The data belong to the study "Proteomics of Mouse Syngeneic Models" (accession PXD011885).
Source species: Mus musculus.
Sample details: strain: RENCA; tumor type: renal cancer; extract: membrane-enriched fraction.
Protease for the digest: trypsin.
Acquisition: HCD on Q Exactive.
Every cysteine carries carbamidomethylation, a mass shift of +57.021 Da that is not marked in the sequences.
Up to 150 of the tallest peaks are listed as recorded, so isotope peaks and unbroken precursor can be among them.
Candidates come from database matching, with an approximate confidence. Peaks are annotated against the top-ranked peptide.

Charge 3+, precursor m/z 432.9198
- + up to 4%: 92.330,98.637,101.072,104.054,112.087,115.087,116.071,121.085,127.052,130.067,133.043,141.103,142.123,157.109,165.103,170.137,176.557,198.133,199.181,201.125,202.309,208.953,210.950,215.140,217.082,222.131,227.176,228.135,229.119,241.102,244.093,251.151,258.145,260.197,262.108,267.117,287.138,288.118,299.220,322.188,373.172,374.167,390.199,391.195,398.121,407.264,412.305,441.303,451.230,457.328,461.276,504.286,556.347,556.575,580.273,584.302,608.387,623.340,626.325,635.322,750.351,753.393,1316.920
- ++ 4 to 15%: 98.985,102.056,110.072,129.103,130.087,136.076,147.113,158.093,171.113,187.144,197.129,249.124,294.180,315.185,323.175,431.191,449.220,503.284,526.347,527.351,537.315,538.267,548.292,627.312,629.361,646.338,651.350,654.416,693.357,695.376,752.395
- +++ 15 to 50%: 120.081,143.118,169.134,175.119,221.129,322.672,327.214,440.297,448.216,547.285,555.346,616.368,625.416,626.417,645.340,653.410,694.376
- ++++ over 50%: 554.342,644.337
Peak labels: y1 at 175.119; y3 at 391.195; y4 at 448.216; y5 at 547.285; y6 at 644.337; y6++ at 322.672; b3 at 327.214; b4 at 440.297; b5 at 554.342; b6 at 653.410; y1-H2O at 157.109; y1-NH3 at 158.093; y2-NH3 at 287.138; y3-NH3 at 374.167; y4-NH3 at 431.191; y6-H2O at 626.325; y6-NH3 at 627.312; b5-NH3 at 537.315; a3 at 299.220; a4 at 412.305; a5 at 526.347; a6 at 625.416; int GI-CO at 143.118; int VP-CO at 169.134; int GI at 171.113; int VP at 197.129; int II-CO at 199.181; int SE at 217.082; int II at 227.176; int IN at 228.135; int VGSE at 373.172; immonium E at 102.056; immonium R-NH3 at 112.087; int VP-CO isotope at 170.137; int VP isotope at 198.133; y6++ isotope at 323.175; b4 isotope at 441.303; y4 isotope at 449.220; a5 isotope at 527.351; y5 isotope at 548.292; b5 isotope at 555.346; b5 2nd isotope at 556.347; a6 isotope at 626.417; y6 isotope at 645.340; y6 2nd isotope at 646.338; b6 isotope at 654.416
Proposed peptide: RGIINVPVGSER [99%]
Modifications: none
Formula: C55H97N19O17
Cleavages seen: 8 of 11
Precursor neutral mass: 1295.738 Da
Order taken from the database: R1-I3, S10-E11